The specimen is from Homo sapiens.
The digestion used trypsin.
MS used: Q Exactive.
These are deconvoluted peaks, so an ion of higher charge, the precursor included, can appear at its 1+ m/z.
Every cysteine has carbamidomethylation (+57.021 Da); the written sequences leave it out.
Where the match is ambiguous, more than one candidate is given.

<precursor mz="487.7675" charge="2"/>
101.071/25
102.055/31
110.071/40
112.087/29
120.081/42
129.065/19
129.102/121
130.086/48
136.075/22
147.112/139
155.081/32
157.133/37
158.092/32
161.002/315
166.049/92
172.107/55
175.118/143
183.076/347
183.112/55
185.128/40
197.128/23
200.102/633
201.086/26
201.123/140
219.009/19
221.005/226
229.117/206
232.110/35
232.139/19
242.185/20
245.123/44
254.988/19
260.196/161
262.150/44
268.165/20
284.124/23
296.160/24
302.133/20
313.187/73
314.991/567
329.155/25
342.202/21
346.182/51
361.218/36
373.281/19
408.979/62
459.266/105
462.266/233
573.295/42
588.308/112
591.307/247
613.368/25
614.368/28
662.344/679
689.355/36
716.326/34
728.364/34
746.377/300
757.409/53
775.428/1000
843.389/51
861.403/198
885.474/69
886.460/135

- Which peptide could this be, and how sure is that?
  #1 AQLAETVSR (prob. 0.99)

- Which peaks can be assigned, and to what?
  Q immonium	101.071
E immonium	102.055
R-17 immonium	112.087
int(LA-28)	157.133
y1-17	158.092
a2	172.107
y1	175.118
b2-17	183.076
int(TV-18)	183.112
int(LA)	185.128
b2	200.102
int(AE)	201.086
int(TV)	201.123
y2-17	245.123
y2	262.150
int(AET-18)	284.124
y5^2	296.160
int(AET)	302.133
b3	313.187
y3	361.218
y4	462.266
y5-18	573.295
y5	591.307
y6	662.344
y7	775.428
y8-18	885.474
y8-17	886.460

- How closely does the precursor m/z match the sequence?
  theoretical_mz=487.7669; error=+1.2 ppm.

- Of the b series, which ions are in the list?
  b2 and b3.

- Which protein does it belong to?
  Histone deacetylase complex subunit SAP30L (SAP30L, Q9HAJ7), residues 137 to 145.

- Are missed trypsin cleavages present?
  Zero.